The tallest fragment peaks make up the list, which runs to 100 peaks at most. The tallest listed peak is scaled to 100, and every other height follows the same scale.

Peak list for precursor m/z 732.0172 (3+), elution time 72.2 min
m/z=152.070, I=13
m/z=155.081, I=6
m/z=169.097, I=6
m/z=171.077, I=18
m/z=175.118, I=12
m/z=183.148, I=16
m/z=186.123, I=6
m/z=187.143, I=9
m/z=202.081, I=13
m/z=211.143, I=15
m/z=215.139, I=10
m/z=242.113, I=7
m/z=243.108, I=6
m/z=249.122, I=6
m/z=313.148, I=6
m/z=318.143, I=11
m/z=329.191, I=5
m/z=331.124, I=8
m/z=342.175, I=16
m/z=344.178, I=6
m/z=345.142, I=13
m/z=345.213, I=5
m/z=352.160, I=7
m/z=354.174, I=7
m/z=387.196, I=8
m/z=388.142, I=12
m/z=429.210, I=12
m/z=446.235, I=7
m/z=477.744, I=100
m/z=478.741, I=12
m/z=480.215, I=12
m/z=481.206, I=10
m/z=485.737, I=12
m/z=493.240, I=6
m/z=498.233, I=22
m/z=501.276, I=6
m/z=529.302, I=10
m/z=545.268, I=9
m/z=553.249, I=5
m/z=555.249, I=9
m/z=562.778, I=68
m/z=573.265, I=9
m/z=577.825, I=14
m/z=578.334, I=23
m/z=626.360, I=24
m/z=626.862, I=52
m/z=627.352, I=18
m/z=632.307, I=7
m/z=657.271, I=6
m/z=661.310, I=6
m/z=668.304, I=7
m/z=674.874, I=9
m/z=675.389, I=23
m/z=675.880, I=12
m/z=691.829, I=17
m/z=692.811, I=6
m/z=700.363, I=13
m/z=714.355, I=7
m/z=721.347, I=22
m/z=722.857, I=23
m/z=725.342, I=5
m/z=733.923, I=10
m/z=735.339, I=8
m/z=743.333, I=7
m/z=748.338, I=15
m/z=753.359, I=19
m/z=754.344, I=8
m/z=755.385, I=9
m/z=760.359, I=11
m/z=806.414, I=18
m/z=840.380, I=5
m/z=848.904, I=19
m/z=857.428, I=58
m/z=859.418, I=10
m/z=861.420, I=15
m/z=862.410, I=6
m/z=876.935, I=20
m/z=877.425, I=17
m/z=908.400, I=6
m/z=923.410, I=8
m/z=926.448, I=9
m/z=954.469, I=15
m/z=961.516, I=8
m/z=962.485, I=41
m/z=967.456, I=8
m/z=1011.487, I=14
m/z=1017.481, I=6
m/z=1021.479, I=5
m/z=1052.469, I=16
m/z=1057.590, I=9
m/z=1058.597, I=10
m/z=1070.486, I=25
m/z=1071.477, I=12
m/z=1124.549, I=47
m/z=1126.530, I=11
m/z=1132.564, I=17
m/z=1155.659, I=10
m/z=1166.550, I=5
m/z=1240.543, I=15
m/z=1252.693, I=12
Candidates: {"SGPAGQPGTP(ox)GFP(ox)GPPGAWSPSR": "70%"}
Observed mass: 2193.030 Da
Labelled peaks:
175.118  y1
446.235  y4
632.307  y5
760.359  y7
857.428  y8
429.210  y8^2
954.469  y9
477.744  y9^2
1011.487  y10
1124.549  y11
562.778  y11^2
721.347  y14^2
848.904  y17^2
242.113  b3
313.148  b4
498.233  b6
753.359  b9
923.410  b11
1070.486  b12
1240.543  b14
342.175  y3-NH3
743.333  y7-NH3
840.380  y17-NH3^2
352.160  b5-H2O
480.215  b6-H2O
481.206  b6-NH3
735.339  b9-H2O
1052.469  b12-H2O
155.081  GP internal
169.097  PA internal
171.077  P(ox)G internal
318.143  P(ox)GF internal
354.174  PAGQ internal
493.240  P(ox)GPPGA internal
573.265  PGTP(ox)GF internal

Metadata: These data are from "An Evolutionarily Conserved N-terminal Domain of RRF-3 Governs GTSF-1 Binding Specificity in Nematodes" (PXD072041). Organisms in this study: Caenorhabditis briggsae and Pristionchus pacificus. The sample: material: whole animals (gravid adults); genotype: wild type; treatment: IgG control (rabbit IgG); time: adult; extract: immunoprecipitation. Protease: trypsin. Instrument = Q Exactive Plus; fragmentation = HCD.